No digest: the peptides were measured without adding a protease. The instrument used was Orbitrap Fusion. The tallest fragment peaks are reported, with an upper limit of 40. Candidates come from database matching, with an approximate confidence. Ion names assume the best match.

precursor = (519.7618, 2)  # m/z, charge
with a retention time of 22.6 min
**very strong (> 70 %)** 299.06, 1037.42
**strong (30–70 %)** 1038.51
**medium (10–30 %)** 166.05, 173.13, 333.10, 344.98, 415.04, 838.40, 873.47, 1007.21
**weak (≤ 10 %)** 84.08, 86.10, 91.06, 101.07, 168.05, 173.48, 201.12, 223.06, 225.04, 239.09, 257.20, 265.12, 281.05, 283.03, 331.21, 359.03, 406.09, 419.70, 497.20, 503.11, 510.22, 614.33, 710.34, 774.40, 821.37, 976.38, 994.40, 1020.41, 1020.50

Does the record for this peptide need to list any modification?
Yes, list oxidation on M9.

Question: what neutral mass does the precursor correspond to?
Subtract 1.00728 from the m/z and multiply the result by 2: 1037.509 Da.

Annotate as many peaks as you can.
ion	m/z
y1	166.05
y2	265.12
y6	710.34
y7	838.40
y7++	419.70
b2	201.12
b7	774.40
b8	873.47
y7-NH3	821.37
a2	173.13
prec	1038.51
immonium K-NH3	84.08
immonium L/I	86.10
immonium Q	101.07

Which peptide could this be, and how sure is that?
SLQKSTEVM(ox), 0.99

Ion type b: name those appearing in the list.
b2, b7 and b8.

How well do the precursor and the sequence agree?
A theoretical m/z of 519.7604 puts the error at +2.6 ppm.

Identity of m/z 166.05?
For m/z 166.05, the assignment is y1: the last residue (M), charge 1+.